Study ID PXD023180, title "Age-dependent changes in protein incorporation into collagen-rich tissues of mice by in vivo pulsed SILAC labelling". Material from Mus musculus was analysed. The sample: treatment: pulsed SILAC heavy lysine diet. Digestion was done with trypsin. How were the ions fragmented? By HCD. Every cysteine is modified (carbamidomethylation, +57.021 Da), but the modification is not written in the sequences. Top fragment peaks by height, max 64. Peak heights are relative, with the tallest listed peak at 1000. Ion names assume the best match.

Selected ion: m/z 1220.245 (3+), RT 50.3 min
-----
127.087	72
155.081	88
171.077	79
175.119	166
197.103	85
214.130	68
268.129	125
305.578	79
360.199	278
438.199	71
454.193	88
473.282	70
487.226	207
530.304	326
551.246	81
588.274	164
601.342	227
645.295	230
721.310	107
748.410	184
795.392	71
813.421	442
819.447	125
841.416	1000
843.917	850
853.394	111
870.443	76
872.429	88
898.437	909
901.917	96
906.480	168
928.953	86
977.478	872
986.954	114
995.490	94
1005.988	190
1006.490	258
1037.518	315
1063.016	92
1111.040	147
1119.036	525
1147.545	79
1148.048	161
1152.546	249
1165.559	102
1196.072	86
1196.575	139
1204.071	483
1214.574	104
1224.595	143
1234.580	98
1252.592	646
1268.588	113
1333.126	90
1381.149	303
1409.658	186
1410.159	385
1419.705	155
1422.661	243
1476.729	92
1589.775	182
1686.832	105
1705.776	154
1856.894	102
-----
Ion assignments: 175.12 (y1+ +R); 360.20 (y3+ +GQ); 473.28 (y4+ +L); 530.30 (y5+ +G); 601.34 (y6+ +A); 748.41 (y7+ +F); 819.45 (y8+ +A); 906.48 (y9+ +S); 1037.52 (y10+ +M); 1152.55 (y11+ +D); 1419.71 (y14+ +PGI); 1476.73 (y15+ +G); 1589.78 (y16+ +P[Oxidation]); 795.39 (y16++); 1686.83 (y17+ +P); 843.92 (y17++); 872.43 (y18++ +G); 1856.89 (y19+ +P[Oxidation]); 928.95 (y19++); 977.48 (y20++ +P); 1005.99 (y21++ +G); 1119.04 (y23++ +P[Oxidation]P[Oxidation]); 1147.55 (y24++ +G); 1204.07 (y25++ +P[Oxidation]); 1381.15 (y29++); 1409.66 (y30++ +G); 214.13 (b2+ +GR); 487.23 (b5+ +SGE); 588.27 (b6+ +T); 645.30 (b7+ +G); 841.42 (b9+ +PV); 898.44 (b10+ +G); 995.49 (b11+ +P); 1165.56 (b13+ +P[Oxidation]G); 1252.59 (b14+ +S); 1422.66 (b16+ +P[Oxidation]G); 1705.78 (b19+ +P[Oxidation]P[Oxidation]G); 853.39 (b19++); 901.92 (b20++ +P); 986.95 (b22++ +P[Oxidation]G); 197.10 (b2-NH3+); 1234.58 (b14-H2O+); 813.42 (a9+); 870.44 (a10+); 1224.60 (a14+); 1214.57 (p-NH3+++); 127.09 (GP-CO internal); 155.08 (GP internal); 171.08 (P[Oxidation]G internal); 268.13 (GPP[Oxidation] internal); 438.20 (P[Oxidation]GPP[Oxidation]G internal); 454.19 (P[Oxidation]GP[Oxidation]P[Oxidation]G internal); 551.25 (P[Oxidation]GP[Oxidation]P[Oxidation]GP internal); 1006.49 (y21++ iso1); 1148.05 (y24++ iso1); 1410.16 (y30++ iso1)
Assignment: GRSGETGPVGPP[Oxidation]GSP[Oxidation]GP[Oxidation]P[Oxidation]GPP[Oxidation]GPP[Oxidation]GPGIDMSAFAGLGQR (prob. 75%)